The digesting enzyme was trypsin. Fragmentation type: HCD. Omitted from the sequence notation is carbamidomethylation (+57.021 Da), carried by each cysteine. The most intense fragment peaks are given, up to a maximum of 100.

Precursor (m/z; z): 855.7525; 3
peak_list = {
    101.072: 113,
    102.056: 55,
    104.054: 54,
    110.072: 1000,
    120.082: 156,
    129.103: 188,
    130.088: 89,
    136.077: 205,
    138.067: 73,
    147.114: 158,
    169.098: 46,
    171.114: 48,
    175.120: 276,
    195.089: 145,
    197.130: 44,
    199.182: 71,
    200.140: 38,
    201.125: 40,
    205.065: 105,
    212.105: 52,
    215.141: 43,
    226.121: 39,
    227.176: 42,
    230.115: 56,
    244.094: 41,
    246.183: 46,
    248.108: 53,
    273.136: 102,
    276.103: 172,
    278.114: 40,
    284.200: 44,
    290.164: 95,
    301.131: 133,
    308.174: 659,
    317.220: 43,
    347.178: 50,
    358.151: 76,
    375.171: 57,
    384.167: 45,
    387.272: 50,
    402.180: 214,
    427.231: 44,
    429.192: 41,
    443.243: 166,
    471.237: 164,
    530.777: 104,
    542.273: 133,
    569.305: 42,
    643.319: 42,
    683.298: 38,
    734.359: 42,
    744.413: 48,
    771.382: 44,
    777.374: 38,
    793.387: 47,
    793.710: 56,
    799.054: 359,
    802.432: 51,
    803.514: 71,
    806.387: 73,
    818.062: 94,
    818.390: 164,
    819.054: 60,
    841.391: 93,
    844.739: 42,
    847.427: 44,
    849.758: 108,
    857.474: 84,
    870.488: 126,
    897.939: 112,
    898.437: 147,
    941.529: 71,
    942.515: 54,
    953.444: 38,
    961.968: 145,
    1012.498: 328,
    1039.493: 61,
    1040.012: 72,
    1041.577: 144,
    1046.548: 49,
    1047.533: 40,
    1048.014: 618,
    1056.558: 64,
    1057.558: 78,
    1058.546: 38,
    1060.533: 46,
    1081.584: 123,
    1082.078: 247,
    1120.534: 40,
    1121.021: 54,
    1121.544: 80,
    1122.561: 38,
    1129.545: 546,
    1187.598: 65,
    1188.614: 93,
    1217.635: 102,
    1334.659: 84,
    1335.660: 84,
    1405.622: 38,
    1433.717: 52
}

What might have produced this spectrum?
LGHYATQLQNTYDRCPMELVR (prob. 99%)

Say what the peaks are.
110.072: imm H | 308.174: b3 | 1048.014: y17(2+) | 1129.545: y18(2+) | 799.054: y19(3+) | 1012.498: y16(2+) | 175.120: y1 | 136.077: imm Y | 443.243: a4 | 818.390: y20(3+) isotope | 471.237: b4 | 898.437: y14(2+) isotope | 961.968: y15(2+) | 195.089: internal GH | 301.131: internal HY | 542.273: b5 | 101.072: imm Q | 897.939: y14(2+) | 849.758: p-18(3+) | 530.777: y8(2+) | 273.136: internal HY-28 | 290.164: b3-18 | 818.062: y20(3+) | 841.391: y13(2+) | 358.151: internal GHY | 1039.493: y17-17(2+) | 230.115: internal TQ | 102.056: imm E | 1121.021: y18-17(2+) | 104.054: imm M | 212.105: internal TQ-18 | 387.272: y3 | 744.413: y6 | 171.114: b2 | 1060.533: y8 | 771.382: b7 | 643.319: b6 | 429.192: internal GHYA | 1120.534: y18-18(2+) | 777.374: y12(2+) | 953.444: y15-17(2+)